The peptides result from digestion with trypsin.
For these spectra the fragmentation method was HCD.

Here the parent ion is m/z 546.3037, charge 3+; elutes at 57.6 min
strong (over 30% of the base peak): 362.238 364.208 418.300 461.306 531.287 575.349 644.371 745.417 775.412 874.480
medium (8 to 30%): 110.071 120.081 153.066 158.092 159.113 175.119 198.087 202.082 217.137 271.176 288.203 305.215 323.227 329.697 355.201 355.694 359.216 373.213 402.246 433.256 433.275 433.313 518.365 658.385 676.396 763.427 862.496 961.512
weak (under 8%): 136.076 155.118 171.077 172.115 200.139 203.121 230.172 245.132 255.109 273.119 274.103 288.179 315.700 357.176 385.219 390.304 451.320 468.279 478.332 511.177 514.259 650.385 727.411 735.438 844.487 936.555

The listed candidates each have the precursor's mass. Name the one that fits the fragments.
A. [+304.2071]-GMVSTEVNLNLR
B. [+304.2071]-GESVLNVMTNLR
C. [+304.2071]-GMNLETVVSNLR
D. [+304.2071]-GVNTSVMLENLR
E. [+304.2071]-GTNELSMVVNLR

It's D: [+304.2071]-GVNTSVMLENLR. The b and y ion matches total 4 for A, 4 for B, 4 for C, 14 for D and 4 for E.

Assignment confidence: 99%
Labelled peaks:
y1: 175.119
y2: 288.203
y3: 402.246
y4: 531.287
y5: 644.371
y6: 775.412
y7: 874.480
y8: 961.512
b1: 362.238
b2: 461.306
b3: 575.349
b4: 676.396
b5: 763.427
b6: 862.496
y1-17: 158.092
y2-17: 271.176
y3-17: 385.219
y4-17: 514.259
b4-18: 658.385
b5-18: 745.417
b6-18: 844.487
a2: 433.313
int. ML-28: 217.137
int. ML: 245.132
int. LEN: 357.176
cleaved tag: 305.215